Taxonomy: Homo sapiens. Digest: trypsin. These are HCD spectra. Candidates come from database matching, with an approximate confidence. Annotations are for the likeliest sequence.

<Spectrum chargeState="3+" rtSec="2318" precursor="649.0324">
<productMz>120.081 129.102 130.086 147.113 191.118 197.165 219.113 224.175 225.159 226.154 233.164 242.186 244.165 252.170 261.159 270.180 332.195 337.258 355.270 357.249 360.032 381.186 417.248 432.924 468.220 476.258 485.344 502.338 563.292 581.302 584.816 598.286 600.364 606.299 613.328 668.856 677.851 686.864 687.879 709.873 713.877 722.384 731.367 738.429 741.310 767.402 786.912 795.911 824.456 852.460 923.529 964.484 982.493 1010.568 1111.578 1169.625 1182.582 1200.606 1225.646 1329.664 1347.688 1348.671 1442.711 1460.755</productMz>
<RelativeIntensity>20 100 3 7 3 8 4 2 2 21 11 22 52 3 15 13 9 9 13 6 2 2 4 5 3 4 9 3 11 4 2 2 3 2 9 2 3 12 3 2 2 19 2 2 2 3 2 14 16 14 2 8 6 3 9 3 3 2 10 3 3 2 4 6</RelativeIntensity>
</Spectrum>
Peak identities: {"immonium F": 120.081, "y1-H2O": 129.102, "y1-NH3": 130.086, "y1": 147.113, "int. FA-CO": 191.118, "int. FA": 219.113, "b2-H2O": 224.175, "b2-NH3": 225.159, "y2-H2O": 226.154, "int. LF-CO": 233.164, "b2": 242.186, "y2": 244.165, "int. LF": 261.159, "int. LFA": 332.195, "b3-H2O": 337.258, "b3": 355.270, "y3": 357.249, "int. HDK": 381.186, "int. SHDK": 468.220, "y4": 485.344, "b4": 502.338, "y11++": 584.816, "y5": 600.364, "y12++": 613.328, "y13-H2O++": 677.851, "y13++": 686.864, "y14-NH3++": 713.877, "y14++": 722.384, "y15-H2O++": 786.912, "y15++": 795.911, "y7": 824.456, "y16++": 852.460, "y8": 923.529, "y9": 1010.568, "y12": 1225.646, "b14": 1460.755}
Assignment: LKLFAFGGTSVSHDKLPK
Chance of being right: 0.99
Modified residues: none | Molecular formula: C91H145N23O24 | Calculated mass: 1944.0833 Da | Precursor mass error: -4.1 ppm | Intensity explained: 79% | Backbone bonds with an ion: 14 of 17 | Protein match: Ectoderm-neural cortex protein 1 (ENC1, O14682) | Residues: 444-461 | Protein's organism: Homo sapiens | Precursor neutral mass: 1944.075 Da